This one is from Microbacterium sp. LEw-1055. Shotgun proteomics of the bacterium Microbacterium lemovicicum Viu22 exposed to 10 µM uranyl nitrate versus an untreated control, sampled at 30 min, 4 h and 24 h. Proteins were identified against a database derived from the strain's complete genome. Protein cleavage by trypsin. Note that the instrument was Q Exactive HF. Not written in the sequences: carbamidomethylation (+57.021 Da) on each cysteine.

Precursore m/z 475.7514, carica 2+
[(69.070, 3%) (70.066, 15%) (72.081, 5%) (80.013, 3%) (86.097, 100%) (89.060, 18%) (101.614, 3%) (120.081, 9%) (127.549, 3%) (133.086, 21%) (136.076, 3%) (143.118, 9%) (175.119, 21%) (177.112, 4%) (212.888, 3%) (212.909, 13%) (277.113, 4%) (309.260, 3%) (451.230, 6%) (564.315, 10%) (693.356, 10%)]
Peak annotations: 175.12: y1 +R, 451.23: y3 +FE, 564.32: y4 +L, 693.36: y5 +E, 86.10: imm L/I, 120.08: imm F
Assignment: SGIELFER
Match confidence: almost certain
Modifications: none | Formula: C42H67N11O14 | Mass error: +1.4 ppm | Share of listed intensity explained: 59% | Backbone bonds with an ion: 4 of 7 | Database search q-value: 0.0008 | Precursor neutral mass: 949.488 Da | Order not fixed by the main ion series: S1-I3, F6-E7